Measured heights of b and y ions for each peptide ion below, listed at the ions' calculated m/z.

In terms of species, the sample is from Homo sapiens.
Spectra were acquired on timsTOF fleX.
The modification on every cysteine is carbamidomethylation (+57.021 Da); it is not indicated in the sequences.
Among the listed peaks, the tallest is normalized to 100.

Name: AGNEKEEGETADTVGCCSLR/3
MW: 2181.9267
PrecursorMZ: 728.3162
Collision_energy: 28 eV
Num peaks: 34
288.20 21 y2+
376.66 27 y6++
426.20 37 y7++
472.70 19 b9++
476.72 50 y8++
500.25 23 b5+
523.23 22 b10++
534.23 34 y9++
535.27 12 y4+
558.74 19 b11++
569.75 30 y10++
616.26 59 b12++
620.28 27 y11++
666.78 38 b13++
695.30 29 y5+
716.32 46 b14++
744.83 24 b15++
752.32 100 y6+
758.33 21 b7+
815.35 21 b8+
824.84 29 b16++
851.39 36 y7+
904.86 30 b17++
944.40 33 b9+
948.37 36 b18++
952.43 27 y8+
1004.91 21 b19++
1045.44 26 b10+
1067.46 15 y9+
1116.48 12 b11+
1138.50 22 y10+
1231.51 13 b12+
1332.56 14 b13+
1488.64 4 b15+

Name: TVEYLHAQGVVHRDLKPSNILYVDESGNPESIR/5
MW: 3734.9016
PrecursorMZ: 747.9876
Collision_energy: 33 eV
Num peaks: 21
288.20 31 y2+
301.17 44 y5++
375.24 49 y3+
430.22 61 y8++
494.74 23 y9++
504.28 53 y4+
601.33 39 y5+
601.79 41 y11++
683.32 36 y12++
715.37 54 y6+
739.86 29 y13++
743.37 27 b6+
772.39 100 y7+
814.41 12 b7+
853.42 12 y15++
859.43 29 y8+
988.47 25 y9+
1009.51 25 y18++
1103.50 29 y10+
1202.56 18 y11+
1365.63 8 y12+

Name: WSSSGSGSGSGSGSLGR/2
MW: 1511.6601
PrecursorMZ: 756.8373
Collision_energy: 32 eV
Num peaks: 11
274.12 100 b2+
592.24 68 b6+
649.26 38 b7+
736.29 99 b8+
777.38 57 y9+
864.42 55 y10+
1008.47 29 y12+
1065.49 43 y13+
1152.52 61 y14+
1239.56 56 y15+
1281.53 18 b15+

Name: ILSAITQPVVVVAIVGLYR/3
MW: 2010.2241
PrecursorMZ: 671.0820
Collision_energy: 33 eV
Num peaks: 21
314.21 25 b3+
338.18 22 y2+
385.24 24 b4+
451.27 40 y3+
495.31 33 y9++
498.33 38 b5+
508.29 51 y4+
607.36 47 y5+
720.44 33 y6+
727.43 36 b7+
791.48 100 y7+
824.49 16 b8+
890.55 44 y8+
923.56 14 b9+
989.61 32 y9+
1022.62 16 b10+
1088.68 42 y10+
1121.69 52 b11+
1187.75 10 y11+
1284.80 20 y12+
1291.80 37 b13+

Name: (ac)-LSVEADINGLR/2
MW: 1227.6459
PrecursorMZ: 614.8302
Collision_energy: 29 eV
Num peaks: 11
243.13 9 b2+
342.20 47 b3+
345.22 49 y3+
459.27 28 y4+
542.28 28 b5+
572.35 77 y5+
657.31 39 b6+
687.38 99 y6+
758.42 100 y7+
887.46 90 y8+
986.53 34 y9+